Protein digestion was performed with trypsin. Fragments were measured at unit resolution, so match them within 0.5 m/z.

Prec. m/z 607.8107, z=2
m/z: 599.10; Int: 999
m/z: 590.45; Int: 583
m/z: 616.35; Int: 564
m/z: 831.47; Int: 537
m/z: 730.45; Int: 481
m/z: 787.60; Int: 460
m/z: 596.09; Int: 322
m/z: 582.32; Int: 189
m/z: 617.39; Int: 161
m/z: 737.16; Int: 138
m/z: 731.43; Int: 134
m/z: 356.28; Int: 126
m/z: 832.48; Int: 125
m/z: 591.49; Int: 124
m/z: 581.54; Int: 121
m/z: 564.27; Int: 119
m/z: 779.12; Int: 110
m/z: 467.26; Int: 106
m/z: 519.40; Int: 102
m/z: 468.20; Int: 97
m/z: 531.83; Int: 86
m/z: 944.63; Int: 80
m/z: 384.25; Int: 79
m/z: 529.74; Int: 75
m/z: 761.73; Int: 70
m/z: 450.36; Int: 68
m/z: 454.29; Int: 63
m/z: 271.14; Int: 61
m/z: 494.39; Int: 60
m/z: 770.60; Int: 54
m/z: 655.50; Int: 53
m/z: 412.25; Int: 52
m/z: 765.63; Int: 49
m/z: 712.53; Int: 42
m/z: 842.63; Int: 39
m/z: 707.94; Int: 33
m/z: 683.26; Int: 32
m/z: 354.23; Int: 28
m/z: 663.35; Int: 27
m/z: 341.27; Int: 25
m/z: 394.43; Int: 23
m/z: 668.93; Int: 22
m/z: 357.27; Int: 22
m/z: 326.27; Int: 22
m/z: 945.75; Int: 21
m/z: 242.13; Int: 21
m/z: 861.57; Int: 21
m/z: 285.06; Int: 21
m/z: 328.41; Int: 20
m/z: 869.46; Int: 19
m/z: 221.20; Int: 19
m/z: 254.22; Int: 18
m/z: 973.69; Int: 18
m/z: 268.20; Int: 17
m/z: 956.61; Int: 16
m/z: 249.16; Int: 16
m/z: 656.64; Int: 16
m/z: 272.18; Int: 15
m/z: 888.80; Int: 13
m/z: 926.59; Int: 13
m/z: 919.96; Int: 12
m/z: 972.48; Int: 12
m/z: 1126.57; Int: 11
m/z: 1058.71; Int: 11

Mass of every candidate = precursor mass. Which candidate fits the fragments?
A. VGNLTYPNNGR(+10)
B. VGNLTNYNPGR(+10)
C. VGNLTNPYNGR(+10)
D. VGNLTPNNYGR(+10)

C, VGNLTNPYNGR(+10). How many b and y ions does each candidate match? 10 for A, 11 for B, 13 for C and 11 for D.

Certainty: almost certain, 99%
Annotation:
- 242.13: y2 +GR(+10)
- 356.28: y3 +N
- 519.40: y4 +Y
- 616.35: y5 +P
- 730.45: y6 +N
- 831.47: y7 +T
- 944.63: y8 +L
- 529.74: y9²⁺ +N
- 271.14: b3 +VGN
- 384.25: b4 +L
- 926.59: y8-H2O
- 254.22: b3-NH3
- 467.26: b5-H2O
- 582.32: b6-NH3
- 599.10: prec-H2O²⁺
- 357.27: y3 M+1
- 617.39: y5 M+1
- 731.43: y6 M+1
- 832.48: y7 M+1
- 945.75: y8 M+1